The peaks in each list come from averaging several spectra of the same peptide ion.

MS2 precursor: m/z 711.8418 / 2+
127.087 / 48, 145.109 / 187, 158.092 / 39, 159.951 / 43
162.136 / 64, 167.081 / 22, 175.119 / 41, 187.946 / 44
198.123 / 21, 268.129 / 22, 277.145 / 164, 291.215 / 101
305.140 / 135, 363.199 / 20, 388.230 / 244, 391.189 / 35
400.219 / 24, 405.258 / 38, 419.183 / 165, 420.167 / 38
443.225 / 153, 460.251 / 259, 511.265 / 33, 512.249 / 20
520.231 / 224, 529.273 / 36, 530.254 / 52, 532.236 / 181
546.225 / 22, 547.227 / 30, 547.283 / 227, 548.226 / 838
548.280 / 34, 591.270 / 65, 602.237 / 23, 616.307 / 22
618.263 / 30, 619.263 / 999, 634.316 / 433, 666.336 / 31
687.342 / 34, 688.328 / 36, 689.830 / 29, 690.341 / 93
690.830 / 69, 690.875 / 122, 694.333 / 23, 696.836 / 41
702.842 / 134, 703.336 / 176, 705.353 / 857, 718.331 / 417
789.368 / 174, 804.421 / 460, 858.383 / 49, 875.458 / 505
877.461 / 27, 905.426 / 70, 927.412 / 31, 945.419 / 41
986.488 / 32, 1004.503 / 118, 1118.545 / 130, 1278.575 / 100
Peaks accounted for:
145.109	intact tag
158.092	y1-NH3+
175.119	y1+
277.145	a1+
305.140	b1+
363.199	y3+
391.189	a2+
419.183	b2+
443.225	y4-NH3+
460.251	y4+
520.231	a3+
529.273	y5-H2O+
530.254	y5-NH3+
547.283	y5+
548.226	b3+
548.280	y5+ 13C
591.270	a4+
602.237	b4-NH3+
616.307	y6-H2O+
619.263	b4+
634.316	y6+
687.342	y7-H2O+
688.328	y7-NH3+
690.341	a5+
702.842	p-H2O++
703.336	p-NH3++
705.353	y7+
718.331	b5+
789.368	b6+
804.421	y8+
858.383	b7-H2O+
875.458	y9+
945.419	b8-H2O+
986.488	y10-H2O+
1004.503	y10+
1118.545	y11+
Suggested sequence: [+144.1021]-C[+57.0215]NEAVASSPSTR
Probability: 0.99
Other candidates: none close
Modified residues: an iTRAQ 4-plex tag on the N-terminus and carbamidomethylation on C1 | Residues whose order the peaks leave open: S10-T11

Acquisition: The analysed material came from Plasmodium falciparum. Which fragmentation method? HCD.